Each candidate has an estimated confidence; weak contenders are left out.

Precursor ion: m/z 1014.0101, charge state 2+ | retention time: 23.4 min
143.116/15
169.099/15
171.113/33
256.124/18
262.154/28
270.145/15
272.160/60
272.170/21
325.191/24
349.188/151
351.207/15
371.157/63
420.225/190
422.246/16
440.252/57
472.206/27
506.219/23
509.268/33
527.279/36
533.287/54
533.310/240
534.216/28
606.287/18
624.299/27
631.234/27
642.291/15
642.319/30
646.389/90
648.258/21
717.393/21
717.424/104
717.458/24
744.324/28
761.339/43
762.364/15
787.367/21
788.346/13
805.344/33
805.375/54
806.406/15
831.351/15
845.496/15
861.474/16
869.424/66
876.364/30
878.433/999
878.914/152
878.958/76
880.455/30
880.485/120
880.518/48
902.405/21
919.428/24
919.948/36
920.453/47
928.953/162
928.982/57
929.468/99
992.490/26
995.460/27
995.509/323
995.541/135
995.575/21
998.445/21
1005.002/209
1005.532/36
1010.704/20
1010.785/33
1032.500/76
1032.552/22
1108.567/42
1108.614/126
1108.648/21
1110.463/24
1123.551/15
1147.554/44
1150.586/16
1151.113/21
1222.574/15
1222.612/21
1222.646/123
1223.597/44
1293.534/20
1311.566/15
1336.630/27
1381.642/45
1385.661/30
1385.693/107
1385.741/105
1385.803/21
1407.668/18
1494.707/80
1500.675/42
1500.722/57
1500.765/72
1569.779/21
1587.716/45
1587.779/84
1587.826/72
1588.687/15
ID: GLTPASDYNIDYAILASSR, 99%
Modifications: none; Monoisotopic mass: 2026.0007 Da; Precursor mass error: +2.4 ppm; Intensity explained: 66%; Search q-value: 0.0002; Observed mass: 2026.006 Da
Fragment annotation:
- a2, 143.116
- PA internal, 169.099
- b2, 171.113
- y2, 262.154
- TPA internal, 270.145
- b3, 272.160
- y3, 349.188
- b4-H2O, 351.207
- PASD internal, 371.157
- y4, 420.225
- b5-H2O, 422.246
- b5, 440.252
- b6-H2O, 509.268
- b6, 527.279
- y5, 533.310
- PASDY internal, 534.216
- b7-H2O, 624.299
- b7, 642.319
- y6, 646.389
- y7, 717.424
- b8-H2O, 787.367
- b8, 805.375
- y16-H2O 2+, 869.424
- y16 2+, 878.433
- y8, 880.485
- b9-NH3, 902.405
- b9, 919.428
- y17-H2O 2+, 919.948
- y17-NH3 2+, 920.453
- y17 2+, 928.953
- y9, 995.509
- precursor-H2O 2+, 1005.002
- b10, 1032.500
- y10, 1108.614
- y11, 1222.646
- b13, 1381.642
- y12, 1385.693
- b14, 1494.707
- y13, 1500.722
- y14-H2O, 1569.779
- y14, 1587.779

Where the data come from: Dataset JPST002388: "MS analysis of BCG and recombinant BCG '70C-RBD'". Sample details: organism: Mycobacterium bovis BCG; medium: Sauton medium; extract: SDS-PAGE gel band, in-gel trypsin digest. Digestion of the proteins employed trypsin. The instrument in this experiment was TripleTOF 5600.